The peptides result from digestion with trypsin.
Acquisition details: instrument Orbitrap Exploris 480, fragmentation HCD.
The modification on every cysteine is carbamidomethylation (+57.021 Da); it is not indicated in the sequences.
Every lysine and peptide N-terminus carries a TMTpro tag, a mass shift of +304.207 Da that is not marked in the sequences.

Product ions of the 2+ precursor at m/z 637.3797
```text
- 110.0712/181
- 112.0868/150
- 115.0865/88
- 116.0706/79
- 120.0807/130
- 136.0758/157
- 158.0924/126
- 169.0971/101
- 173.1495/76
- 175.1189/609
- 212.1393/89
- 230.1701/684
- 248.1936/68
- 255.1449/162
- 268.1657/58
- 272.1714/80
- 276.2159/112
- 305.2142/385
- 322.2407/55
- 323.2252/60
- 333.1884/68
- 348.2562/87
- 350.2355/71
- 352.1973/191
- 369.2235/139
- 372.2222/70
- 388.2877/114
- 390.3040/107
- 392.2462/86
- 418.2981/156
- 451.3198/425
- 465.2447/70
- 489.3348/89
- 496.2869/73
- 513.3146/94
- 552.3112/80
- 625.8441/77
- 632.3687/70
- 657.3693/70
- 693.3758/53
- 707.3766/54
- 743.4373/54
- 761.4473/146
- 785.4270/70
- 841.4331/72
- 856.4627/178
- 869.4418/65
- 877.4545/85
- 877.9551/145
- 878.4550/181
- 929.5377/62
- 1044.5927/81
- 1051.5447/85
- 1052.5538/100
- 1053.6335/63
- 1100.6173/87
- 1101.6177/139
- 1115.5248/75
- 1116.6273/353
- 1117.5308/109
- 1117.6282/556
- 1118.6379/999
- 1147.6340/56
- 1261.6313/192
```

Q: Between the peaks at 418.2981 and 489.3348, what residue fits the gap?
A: The residue matching the gap of 71.0367 is alanine (A), residue mass 71.0371.

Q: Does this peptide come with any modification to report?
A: None.

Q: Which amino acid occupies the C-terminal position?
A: Arginine (R)

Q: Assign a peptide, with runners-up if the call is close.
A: LAQGSPAVAR
Est. probability: 99%

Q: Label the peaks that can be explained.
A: [(112.0868, "R-NH3 immonium"), (158.0924, "y1-NH3"), (175.1189, "y1"), (305.2142, "tag ion"), (390.3040, "a1"), (418.2981, "b1"), (489.3348, "b2"), (496.2869, "y5-NH3"), (513.3146, "y5"), (657.3693, "y7"), (743.4373, "b5-H2O"), (761.4473, "b5"), (785.4270, "y8"), (856.4627, "y9"), (929.5377, "b7")]

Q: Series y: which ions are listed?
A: y1, y5, y7, y8 and y9.